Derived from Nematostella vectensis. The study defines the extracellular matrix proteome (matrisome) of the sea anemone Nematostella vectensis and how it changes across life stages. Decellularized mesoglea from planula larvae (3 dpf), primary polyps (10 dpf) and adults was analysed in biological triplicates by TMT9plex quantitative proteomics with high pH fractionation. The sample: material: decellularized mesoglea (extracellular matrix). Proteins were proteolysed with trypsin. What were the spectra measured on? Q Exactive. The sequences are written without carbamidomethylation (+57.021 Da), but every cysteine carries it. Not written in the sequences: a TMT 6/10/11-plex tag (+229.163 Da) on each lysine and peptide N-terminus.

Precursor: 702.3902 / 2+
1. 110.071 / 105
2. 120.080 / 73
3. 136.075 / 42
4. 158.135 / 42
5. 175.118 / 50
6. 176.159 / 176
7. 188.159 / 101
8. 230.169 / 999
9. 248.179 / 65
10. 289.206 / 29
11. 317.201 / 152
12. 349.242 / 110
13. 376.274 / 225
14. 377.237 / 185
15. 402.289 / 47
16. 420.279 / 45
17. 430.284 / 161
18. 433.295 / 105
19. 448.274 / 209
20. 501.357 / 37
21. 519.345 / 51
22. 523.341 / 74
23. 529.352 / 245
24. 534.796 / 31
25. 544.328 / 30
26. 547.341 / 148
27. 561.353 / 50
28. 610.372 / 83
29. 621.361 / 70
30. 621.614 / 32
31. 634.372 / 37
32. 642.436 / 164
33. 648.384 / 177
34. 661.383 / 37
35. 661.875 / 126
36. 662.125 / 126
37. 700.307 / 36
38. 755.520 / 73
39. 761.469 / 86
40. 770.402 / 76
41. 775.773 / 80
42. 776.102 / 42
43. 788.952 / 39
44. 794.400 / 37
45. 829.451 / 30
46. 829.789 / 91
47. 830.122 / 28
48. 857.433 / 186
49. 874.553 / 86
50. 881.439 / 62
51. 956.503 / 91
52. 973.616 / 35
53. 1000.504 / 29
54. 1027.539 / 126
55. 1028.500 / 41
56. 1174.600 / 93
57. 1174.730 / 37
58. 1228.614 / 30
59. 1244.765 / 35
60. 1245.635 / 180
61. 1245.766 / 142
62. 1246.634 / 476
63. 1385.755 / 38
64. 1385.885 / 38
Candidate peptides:
1. FAVSCSFK, 99%
Modified residues: only the fixed ones | Elemental formula: C59[13C]8H104N12[15N]2O16S | Calculated monoisotopic mass: 1402.7685 Da | Precursor error: -1.9 ppm | Share of listed intensity explained: 43% | Protein: Guanine deaminase (NEMVEDRAFT_v1g244236, A7SC37) | Protein positions: 211-218 | Observed mass: 1402.766 Da
Explained peaks:
1. 110.071 / 105 ?
2. 120.080 / 73 imm(F)
3. 136.075 / 42 ?
4. 158.135 / 42 ?
5. 175.118 / 50 ?
6. 176.159 / 176 ?
7. 188.159 / 101 ?
8. 230.169 / 999 tag ion
9. 248.179 / 65 ?
10. 289.206 / 29 ?
11. 317.201 / 152 ?
12. 349.242 / 110 a1
13. 376.274 / 225 y1
14. 377.237 / 185 b1
15. 402.289 / 47 ?
16. 420.279 / 45 a2
17. 430.284 / 161 ?
18. 433.295 / 105 ?
19. 448.274 / 209 b2
20. 501.357 / 37 ?
21. 519.345 / 51 a3
22. 523.341 / 74 y2
23. 529.352 / 245 ?
24. 534.796 / 31 ?
25. 544.328 / 30 ?
26. 547.341 / 148 b3
27. 561.353 / 50 ?
28. 610.372 / 83 y3
29. 621.361 / 70 ?
30. 621.614 / 32 ?
31. 634.372 / 37 b4
32. 642.436 / 164 ?
33. 648.384 / 177 ?
34. 661.383 / 37 ?
35. 661.875 / 126 ?
36. 662.125 / 126 ?
37. 700.307 / 36 ?
38. 755.520 / 73 ?
39. 761.469 / 86 ?
40. 770.402 / 76 y4
41. 775.773 / 80 ?
42. 776.102 / 42 ?
43. 788.952 / 39 ?
44. 794.400 / 37 b5
45. 829.451 / 30 ?
46. 829.789 / 91 ?
47. 830.122 / 28 ?
48. 857.433 / 186 y5
49. 874.553 / 86 ?
50. 881.439 / 62 b6
51. 956.503 / 91 y6
52. 973.616 / 35 ?
53. 1000.504 / 29 a7
54. 1027.539 / 126 y7
55. 1028.500 / 41 b7
56. 1174.600 / 93 ?
57. 1174.730 / 37 ?
58. 1228.614 / 30 ?
59. 1244.765 / 35 ?
60. 1245.635 / 180 ?
61. 1245.766 / 142 ?
62. 1246.634 / 476 ?
63. 1385.755 / 38 ?
64. 1385.885 / 38 ?